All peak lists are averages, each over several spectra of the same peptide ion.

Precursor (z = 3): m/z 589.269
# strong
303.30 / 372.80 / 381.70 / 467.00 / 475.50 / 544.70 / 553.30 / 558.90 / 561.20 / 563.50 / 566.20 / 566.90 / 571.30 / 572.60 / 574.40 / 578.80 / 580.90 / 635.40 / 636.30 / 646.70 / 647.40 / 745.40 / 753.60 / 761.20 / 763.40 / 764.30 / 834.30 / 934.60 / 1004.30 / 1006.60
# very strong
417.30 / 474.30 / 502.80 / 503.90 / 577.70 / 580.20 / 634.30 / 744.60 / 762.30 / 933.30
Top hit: IFNADGSEVAQC(+57.02)GNGAR
Est. probability: 99%
Competing matches: none found
Mods: carbamidomethylation on C12 | Share of listed intensity explained: 50% | Residues the ladder does not order: I1-F2, N3-D5, G6-E8, G13-N14, A16-R17
Interpreted peaks: {"y3+": 303.30, "y7++": 381.70, "y4+ or y8++": 417.30, "y9++": 467.00, "y5+": 474.30, "b10++": 502.80, "b5+": 561.20, "b11++": 566.90, "y6+": 634.30, "y6+ iso1": 635.40, "b12++": 646.70, "y15++": 753.60, "b15++": 761.20, "y7+": 762.30, "y7+ iso1": 763.40, "b8+": 834.30, "b9+": 933.30, "b10+": 1004.30}

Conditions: organism=Escherichia coli. Fragmentation by CID. Fragments were measured at unit resolution, so match them within 0.5 m/z.